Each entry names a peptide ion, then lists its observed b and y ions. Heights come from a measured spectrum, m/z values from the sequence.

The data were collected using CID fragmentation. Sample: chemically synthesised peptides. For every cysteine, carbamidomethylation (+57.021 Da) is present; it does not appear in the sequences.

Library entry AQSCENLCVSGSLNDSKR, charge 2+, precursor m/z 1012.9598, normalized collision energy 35
287.135 | 2 <b3+>
303.214 | 8 <y2+>
390.246 | 248 <y3+>
447.166 | 15 <b4+>
482.246 | 14 <y9++>
505.273 | 69 <y4+>
576.208 | 30 <b5+>
611.796 | 13 <y11++>
619.316 | 166 <y5+>
668.338 | 10 <y12++>
690.251 | 24 <b6+>
725.359 | 28 <y13++>
732.400 | 130 <y6+>
789.881 | 14 <y14++>
803.335 | 107 <b7+>
819.432 | 128 <y7+>
869.896 | 158 <y15++>
876.453 | 433 <y8+>
913.412 | 535 <y16++>
963.366 | 999 <b8+>
963.485 | 999 <y9+>
977.441 | 68 <y17++>
1062.434 | 457 <b9+>
1062.554 | 457 <y10+>
1149.466 | 37 <b10+>
1206.488 | 49 <b11+>
1222.584 | 593 <y11+>
1293.520 | 17 <b12+>
1335.669 | 210 <y12+>
1406.604 | 23 <b13+>
1449.711 | 179 <y13+>
1520.647 | 24 <b14+>
1578.754 | 66 <y14+>
1635.674 | 128 <b15+>
1722.706 | 3 <b16+>
1825.817 | 43 <y16+>
1850.801 | 37 <b17+>

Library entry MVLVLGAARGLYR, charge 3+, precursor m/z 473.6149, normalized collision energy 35
175.119 | 1 <y1+>
226.137 | 2 <y3++>
231.116 | 114 <b2+>
332.698 | 3 <y5++>
338.182 | 1 <y2+>
344.200 | 39 <b3+>
368.217 | 6 <y6++>
403.735 | 18 <y7++>
432.246 | 148 <y8++>
443.269 | 35 <b4+>
451.266 | 6 <y3+>
456.278 | 49 <b9++>
488.788 | 182 <y9++>
508.288 | 6 <y4+>
538.322 | 126 <y10++>
541.331 | 3 <b11++>
556.353 | 25 <b5+>
594.864 | 999 <y11++>
613.374 | 2 <b6+>
644.398 | 136 <y12++>
684.411 | 4 <b7+>
735.426 | 2 <y6+>
755.448 | 1 <b8+>
1075.637 | 1 <y10+>
1081.655 | 1 <b11+>

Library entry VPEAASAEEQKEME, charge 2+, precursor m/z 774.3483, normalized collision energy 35
279.101 | 103 <y2+>
326.171 | 70 <b3+>
397.208 | 83 <b4+>
408.144 | 32 <y3+>
468.245 | 127 <b5+>
497.213 | 47 <y8++>
536.238 | 226 <y4+>
540.729 | 29 <y9++>
555.277 | 54 <b6+>
570.780 | 112 <b11++>
611.766 | 39 <y11++>
626.314 | 359 <b7+>
635.302 | 999 <b12++>
664.297 | 196 <y5+>
676.288 | 39 <y12++>
700.822 | 836 <b13++>
724.814 | 722 <y13++>
755.357 | 269 <b8+>
793.340 | 139 <y6+>
884.400 | 171 <b9+>
922.382 | 239 <y7+>
993.419 | 233 <y8+>
1012.458 | 359 <b10+>
1080.451 | 444 <y9+>
1140.553 | 187 <b11+>
1151.489 | 193 <y10+>
1222.526 | 162 <y11+>
1269.596 | 425 <b12+>
1351.568 | 88 <y12+>
1400.636 | 83 <b13+>
1448.621 | 13 <y13+>

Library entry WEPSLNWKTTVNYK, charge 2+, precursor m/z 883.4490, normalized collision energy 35
310.176 | 8 <y2+>
316.129 | 13 <b2+>
413.182 | 5 <b3+>
424.219 | 19 <y3+>
427.243 | 2 <y7++>
500.214 | 1 <b4+>
520.282 | 1 <y8++>
521.261 | 4 <b8++>
523.287 | 11 <y4+>
577.304 | 7 <y9++>
613.298 | 5 <b5+>
622.309 | 1 <b10++>
624.335 | 18 <y5+>
633.846 | 11 <y10++>
677.362 | 9 <y11++>
725.888 | 999 <y12++>
727.341 | 173 <b6+>
790.409 | 19 <y13++>
810.396 | 11 <b13++>
853.478 | 49 <y7+>
913.420 | 9 <b7+>
1039.557 | 32 <y8+>
1041.515 | 12 <b8+>
1142.563 | 9 <b9+>
1153.600 | 46 <y9+>
1243.611 | 4 <b10+>
1266.684 | 10 <y10+>
1342.679 | 17 <b11+>
1353.716 | 8 <y11+>
1450.769 | 68 <y12+>
1456.722 | 11 <b12+>
1579.812 | 1 <y13+>
1619.785 | 4 <b13+>

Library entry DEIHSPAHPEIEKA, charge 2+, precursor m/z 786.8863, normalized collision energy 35
245.077 | 30 <b2+>
347.193 | 44 <y3+>
358.161 | 15 <b3+>
412.219 | 2 <y7++>
444.204 | 8 <b8++>
460.277 | 79 <y4+>
492.730 | 2 <b9++>
495.220 | 256 <b4+>
496.264 | 36 <y9++>
539.780 | 49 <y10++>
557.252 | 53 <b10++>
582.252 | 502 <b5+>
589.319 | 16 <y5+>
608.309 | 307 <y11++>
613.794 | 61 <b11++>
664.852 | 379 <y12++>
678.315 | 365 <b12++>
679.305 | 59 <b6+>
686.372 | 803 <y6+>
729.373 | 240 <y13++>
742.362 | 674 <b13++>
750.342 | 136 <b7+>
823.431 | 128 <y7+>
887.401 | 708 <b8+>
894.468 | 38 <y8+>
984.453 | 11 <b9+>
991.521 | 999 <y9+>
1078.553 | 657 <y10+>
1113.496 | 117 <b10+>
1215.612 | 125 <y11+>
1226.580 | 161 <b11+>
1328.696 | 7 <y12+>
1355.623 | 144 <b12+>

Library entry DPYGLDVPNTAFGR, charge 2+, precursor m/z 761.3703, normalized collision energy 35
213.087 | 1 <b2+>
232.140 | 34 <y2+>
376.150 | 120 <b3+>
379.209 | 141 <y3+>
381.698 | 5 <y7++>
431.233 | 88 <y8++>
433.172 | 170 <b4+>
450.246 | 121 <y4+>
545.288 | 19 <y10++>
546.256 | 779 <b5+>
551.294 | 74 <y5+>
573.799 | 4 <y11++>
655.330 | 241 <y12++>
661.283 | 555 <b6+>
665.337 | 55 <y6+>
703.857 | 90 <y13++>
760.351 | 1 <b7+>
857.404 | 17 <b8+>
861.458 | 529 <y8+>
971.447 | 21 <b9+>
976.485 | 999 <y9+>
1072.495 | 56 <b10+>
1089.569 | 210 <y10+>
1143.532 | 93 <b11+>
1146.590 | 456 <y11+>
1290.600 | 80 <b12+>
1309.654 | 55 <y12+>
1347.622 | 23 <b13+>

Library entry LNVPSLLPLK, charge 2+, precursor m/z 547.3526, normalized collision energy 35
228.134 | 423 <b2+>
260.197 | 2 <y2+>
292.213 | 1 <y5++>
327.203 | 329 <b3+>
357.250 | 135 <y3+>
384.255 | 24 <y7++>
424.255 | 8 <b4+>
433.789 | 77 <y8++>
470.334 | 38 <y4+>
490.811 | 4 <y9++>
511.287 | 3 <b5+>
583.418 | 7 <y5+>
624.372 | 23 <b6+>
670.450 | 26 <y6+>
737.456 | 82 <b7+>
767.503 | 999 <y7+>
834.508 | 1 <b8+>
866.571 | 152 <y8+>
947.592 | 9 <b9+>
980.614 | 8 <y9+>